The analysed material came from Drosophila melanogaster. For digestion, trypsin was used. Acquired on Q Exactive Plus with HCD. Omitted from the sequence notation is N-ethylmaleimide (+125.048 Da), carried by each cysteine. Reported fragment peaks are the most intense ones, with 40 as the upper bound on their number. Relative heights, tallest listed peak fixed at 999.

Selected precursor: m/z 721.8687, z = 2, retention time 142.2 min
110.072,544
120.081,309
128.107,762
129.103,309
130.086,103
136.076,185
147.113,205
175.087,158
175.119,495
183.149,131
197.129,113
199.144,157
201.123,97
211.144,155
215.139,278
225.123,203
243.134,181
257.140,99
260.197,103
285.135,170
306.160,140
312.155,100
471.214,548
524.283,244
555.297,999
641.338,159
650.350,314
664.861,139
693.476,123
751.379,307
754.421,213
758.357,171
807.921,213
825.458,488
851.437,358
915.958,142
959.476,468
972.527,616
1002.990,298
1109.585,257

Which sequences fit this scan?
  FWHFALHTLDR, confident, 99%

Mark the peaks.
y_1 = 175.119, y_5 = 641.338, y_6 = 754.421, y_7 = 825.458, y_8 = 972.527, y_9 = 1109.585, y_9²⁺ = 555.297, b_3 = 471.214, a_2 = 306.160, internal-TL-H2O = 197.129, internal-TL = 215.139, internal-HF-CO = 257.140, internal-HF = 285.135, imm. H = 110.072, imm. F = 120.081

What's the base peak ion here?
m/z 555.297 represents y_9²⁺, namely the last 9 residues (HFALHTLDR), charge 2+.

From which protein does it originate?
E3 SUMO-protein ligase RanBP2 (Nup358, A0A0B4K7J2), residues 242 to 252.